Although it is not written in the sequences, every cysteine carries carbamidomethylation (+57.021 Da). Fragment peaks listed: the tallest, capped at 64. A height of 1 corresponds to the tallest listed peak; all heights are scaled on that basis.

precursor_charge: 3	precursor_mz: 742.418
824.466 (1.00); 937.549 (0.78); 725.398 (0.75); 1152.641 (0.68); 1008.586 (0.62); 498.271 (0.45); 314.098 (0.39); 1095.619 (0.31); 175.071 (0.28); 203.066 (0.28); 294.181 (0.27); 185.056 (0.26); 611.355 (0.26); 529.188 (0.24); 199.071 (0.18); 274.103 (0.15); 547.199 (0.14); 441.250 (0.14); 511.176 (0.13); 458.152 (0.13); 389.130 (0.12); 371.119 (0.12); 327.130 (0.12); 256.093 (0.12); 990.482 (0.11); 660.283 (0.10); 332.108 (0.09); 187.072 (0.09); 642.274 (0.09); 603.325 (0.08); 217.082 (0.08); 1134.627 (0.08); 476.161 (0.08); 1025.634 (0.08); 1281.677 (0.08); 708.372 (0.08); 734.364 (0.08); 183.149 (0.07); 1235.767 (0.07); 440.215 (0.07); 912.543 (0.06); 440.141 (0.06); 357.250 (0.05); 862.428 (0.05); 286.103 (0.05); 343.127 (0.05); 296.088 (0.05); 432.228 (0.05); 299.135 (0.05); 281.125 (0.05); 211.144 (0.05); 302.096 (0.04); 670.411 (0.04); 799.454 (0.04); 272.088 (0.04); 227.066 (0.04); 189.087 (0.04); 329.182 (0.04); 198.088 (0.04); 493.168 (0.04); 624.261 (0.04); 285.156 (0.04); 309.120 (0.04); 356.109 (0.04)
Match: ARDIFMQQPILLELEAPIK (90%)
Formula: C102H169N25O28S
Explained intensity: 13%
Cleavages seen: 9 of 18
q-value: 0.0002
Source protein: Serine/threonine-protein phosphatase (Esi_0058_0061, D7G4T1)
Location: 44-62
Taxon: Ectocarpus siliculosus
Peak labels:
  1008.586 y9-NH3
  990.482 b8
  603.325 b5
  1025.634 y9
  734.364 b6
  1235.767 y11
  912.543 y8
  357.250 y3
  862.428 b7
  670.411 y6
  799.454 y7
Looks chimeric with: DSEGSALVNLGFFK (2+, m/z 742.38): b2 203.066, y2 294.181, b3 332.108, b4 389.130, y3 441.250, b5 476.161, y4 498.271, b6 547.199, y5 611.355, b7 660.283, y6 725.398, y7 824.466, y8 937.549, y10 1095.619, y11 1152.641, y12 1281.677

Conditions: The specimen is from Ectocarpus siliculosus. Proteins were subjected to digestion with trypsin. Recorded with HCD fragmentation (instrument: Q Exactive HF-X).